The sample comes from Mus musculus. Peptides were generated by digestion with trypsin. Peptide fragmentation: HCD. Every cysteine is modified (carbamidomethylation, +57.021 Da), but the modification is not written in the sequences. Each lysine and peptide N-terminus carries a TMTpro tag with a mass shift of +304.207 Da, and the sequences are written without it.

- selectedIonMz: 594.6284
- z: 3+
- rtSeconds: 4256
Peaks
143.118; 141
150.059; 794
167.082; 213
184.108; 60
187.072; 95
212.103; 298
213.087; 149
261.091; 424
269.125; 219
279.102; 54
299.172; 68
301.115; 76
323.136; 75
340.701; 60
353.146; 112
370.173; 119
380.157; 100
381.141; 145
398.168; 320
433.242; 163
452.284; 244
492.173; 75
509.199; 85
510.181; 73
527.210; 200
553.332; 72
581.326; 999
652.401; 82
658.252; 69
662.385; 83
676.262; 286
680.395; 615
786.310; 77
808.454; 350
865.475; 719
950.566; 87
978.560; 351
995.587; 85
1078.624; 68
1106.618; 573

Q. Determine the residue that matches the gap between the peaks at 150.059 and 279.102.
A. Peak-to-peak difference 129.043; matches glutamate (E), residue mass 129.043.

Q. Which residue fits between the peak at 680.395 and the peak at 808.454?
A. The difference is 128.059, which corresponds to glutamine (Q), residue mass 128.059.

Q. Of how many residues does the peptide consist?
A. Number of residues: 13.

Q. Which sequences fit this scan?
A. FEVQGLQPNGEEM 99%

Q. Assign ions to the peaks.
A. y1 = 150.059 | y2 = 279.102 | y6 = 676.262 | b1 = 452.284 | b2 = 581.326 | b3 = 680.395 | b4 = 808.454 | b5 = 865.475 | b6 = 978.560 | b7 = 1106.618 | y2-H2O = 261.091 | y6-H2O = 658.252 | y7-H2O = 786.310 | b3-H2O = 662.385 | a2 = 553.332 | a3 = 652.401 | a6 = 950.566 | a7 = 1078.624 | int(PN-CO) = 184.108 | int(GE) = 187.072 | int(PN) = 212.103 | int(PNG) = 269.125 | int(QGL) = 299.172 | int(NGE) = 301.115 | int(PNGE) = 398.168 | int(PNGEE) = 527.210